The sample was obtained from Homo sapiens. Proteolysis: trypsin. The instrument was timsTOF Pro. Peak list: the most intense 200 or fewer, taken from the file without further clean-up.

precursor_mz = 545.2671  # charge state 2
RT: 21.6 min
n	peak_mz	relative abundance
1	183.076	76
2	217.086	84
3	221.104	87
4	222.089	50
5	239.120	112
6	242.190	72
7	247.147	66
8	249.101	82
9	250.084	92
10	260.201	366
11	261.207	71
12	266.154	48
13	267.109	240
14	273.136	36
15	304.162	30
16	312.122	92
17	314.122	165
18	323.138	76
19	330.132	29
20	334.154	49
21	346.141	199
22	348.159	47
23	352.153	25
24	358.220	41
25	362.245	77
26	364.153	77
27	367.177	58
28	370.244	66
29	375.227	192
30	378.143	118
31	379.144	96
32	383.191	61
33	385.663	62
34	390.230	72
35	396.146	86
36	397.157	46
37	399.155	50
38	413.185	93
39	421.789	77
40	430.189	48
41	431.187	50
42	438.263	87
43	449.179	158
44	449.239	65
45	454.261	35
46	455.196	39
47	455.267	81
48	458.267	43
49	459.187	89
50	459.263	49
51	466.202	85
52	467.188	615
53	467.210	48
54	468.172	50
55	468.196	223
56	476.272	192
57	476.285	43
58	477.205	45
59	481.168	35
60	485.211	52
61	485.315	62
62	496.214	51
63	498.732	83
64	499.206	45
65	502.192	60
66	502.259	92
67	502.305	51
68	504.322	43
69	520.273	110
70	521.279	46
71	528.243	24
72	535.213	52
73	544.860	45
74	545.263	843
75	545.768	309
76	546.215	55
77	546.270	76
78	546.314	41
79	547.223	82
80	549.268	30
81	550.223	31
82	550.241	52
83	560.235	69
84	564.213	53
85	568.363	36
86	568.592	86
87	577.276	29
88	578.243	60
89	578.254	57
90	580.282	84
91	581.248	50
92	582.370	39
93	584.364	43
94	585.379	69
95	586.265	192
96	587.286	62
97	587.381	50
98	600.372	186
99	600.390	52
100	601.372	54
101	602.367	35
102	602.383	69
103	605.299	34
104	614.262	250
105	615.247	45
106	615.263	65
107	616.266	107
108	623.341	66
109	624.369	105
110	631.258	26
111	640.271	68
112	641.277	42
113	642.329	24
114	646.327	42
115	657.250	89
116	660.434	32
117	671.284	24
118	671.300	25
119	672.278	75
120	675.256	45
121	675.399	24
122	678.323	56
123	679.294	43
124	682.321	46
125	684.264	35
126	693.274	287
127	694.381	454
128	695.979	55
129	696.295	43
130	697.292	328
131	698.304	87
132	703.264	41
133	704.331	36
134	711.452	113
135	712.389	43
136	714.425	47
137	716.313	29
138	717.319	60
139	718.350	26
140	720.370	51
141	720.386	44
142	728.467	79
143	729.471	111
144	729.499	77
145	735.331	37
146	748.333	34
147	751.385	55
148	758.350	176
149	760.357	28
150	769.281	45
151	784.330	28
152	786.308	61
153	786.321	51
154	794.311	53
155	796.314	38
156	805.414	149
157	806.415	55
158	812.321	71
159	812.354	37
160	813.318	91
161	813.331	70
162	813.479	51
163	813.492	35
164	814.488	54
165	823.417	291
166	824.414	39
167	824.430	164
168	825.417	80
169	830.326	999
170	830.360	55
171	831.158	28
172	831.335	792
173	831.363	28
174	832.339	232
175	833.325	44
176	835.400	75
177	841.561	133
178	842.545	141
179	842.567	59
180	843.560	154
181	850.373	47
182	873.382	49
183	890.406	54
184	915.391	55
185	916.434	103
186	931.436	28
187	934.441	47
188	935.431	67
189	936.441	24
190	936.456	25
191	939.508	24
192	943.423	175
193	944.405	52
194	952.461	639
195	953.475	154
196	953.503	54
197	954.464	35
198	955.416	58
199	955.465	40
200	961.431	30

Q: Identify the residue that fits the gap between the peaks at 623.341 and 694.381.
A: The observed gap, 71.040, agrees with the residue mass of alanine (A), 71.037.

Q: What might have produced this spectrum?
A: HEEAFTDIK (confidence 99%)

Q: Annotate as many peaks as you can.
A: b2-H2O (249.101), y2 (260.201), y2+i (261.207), b2 (267.109), int(EEA-H2O) (312.122), int(EEA) (330.132), int(FTD-H2O) (346.141), int(FTD) (364.153), y3 (375.227), b3-H2O (378.143), b3 (396.146), b4-H2O (449.179), y4-H2O (458.267), b4 (467.188), y4 (476.272), prec²⁺ (545.263), prec²⁺+i (545.768), prec²⁺+2i (546.270), a5 (586.265), b5 (614.262), b5+i (615.263), y5 (623.341), y6 (694.381), b6-H2O (697.292), y7-H2O (805.414), y7-H2O+i (806.415), b7-H2O (812.321), b7-H2O+i (813.331), y7 (823.417), y7+i (824.414), b7 (830.326), b7+i (831.335), b7+2i (832.339), y8-H2O (934.441), y8-NH3 (935.431), y8-NH3+i (936.441), b8 (943.423), y8 (952.461)

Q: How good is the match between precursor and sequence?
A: The deviation from the calculated m/z of 545.2642 is +5.3 ppm.

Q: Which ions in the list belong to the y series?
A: y2, y3, y4, y5, y6, y7 and y8.